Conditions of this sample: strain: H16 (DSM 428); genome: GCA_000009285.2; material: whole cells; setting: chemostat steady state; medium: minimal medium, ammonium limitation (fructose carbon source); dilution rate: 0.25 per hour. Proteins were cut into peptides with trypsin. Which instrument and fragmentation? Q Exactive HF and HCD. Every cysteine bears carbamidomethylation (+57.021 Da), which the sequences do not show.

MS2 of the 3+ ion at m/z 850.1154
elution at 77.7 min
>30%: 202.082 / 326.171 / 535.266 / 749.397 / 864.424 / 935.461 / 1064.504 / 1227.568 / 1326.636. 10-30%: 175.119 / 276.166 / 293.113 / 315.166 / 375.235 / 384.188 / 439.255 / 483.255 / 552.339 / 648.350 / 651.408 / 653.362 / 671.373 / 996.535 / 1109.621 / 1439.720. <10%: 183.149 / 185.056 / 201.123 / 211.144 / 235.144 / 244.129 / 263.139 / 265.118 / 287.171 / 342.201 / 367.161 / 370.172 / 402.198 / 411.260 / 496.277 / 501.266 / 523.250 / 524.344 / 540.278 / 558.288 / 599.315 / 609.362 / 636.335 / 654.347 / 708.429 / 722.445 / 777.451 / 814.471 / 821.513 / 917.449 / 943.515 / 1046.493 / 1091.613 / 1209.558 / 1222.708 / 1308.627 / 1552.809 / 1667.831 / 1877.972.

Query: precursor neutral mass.
First m/z − 1.00728, then × 3: 2547.324 Da.

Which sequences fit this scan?
SNISVGLPLDLLVYEADTLCVTR
Chance of being right: 0.99

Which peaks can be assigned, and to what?
175.119: y1 | 276.166: y2 | 375.235: y3 | 535.266: y4 | 648.350: y5 | 749.397: y6 | 864.424: y7 | 935.461: y8 | 1064.504: y9 | 1227.568: y10 | 1326.636: y11 | 1439.720: y12 | 1552.809: y13 | 1667.831: y14 | 1877.972: y16 | 202.082: b2 | 315.166: b3 | 402.198: b4 | 501.266: b5 | 558.288: b6 | 671.373: b7 | 996.535: b10 | 1109.621: b11 | 1222.708: b12 | 917.449: y8-H2O | 1046.493: y9-H2O | 1209.558: y10-H2O | 1308.627: y11-H2O | 185.056: b2-NH3 | 384.188: b4-H2O | 483.255: b5-H2O | 540.278: b6-H2O | 653.362: b7-H2O | 654.347: b7-NH3 | 1091.613: b11-H2O | 287.171: a3 | 183.149: internal-LP-CO | 201.123: internal-IS | 211.144: internal-LP | 235.144: internal-VY-CO | 244.129: internal-SVG | 263.139: internal-VY | 265.118: internal-YE-CO | 293.113: internal-YE | 326.171: internal-PLD | 342.201: internal-LDL | 439.255: internal-LPLD | 552.339: internal-PLDLL | 651.408: internal-PLDLLV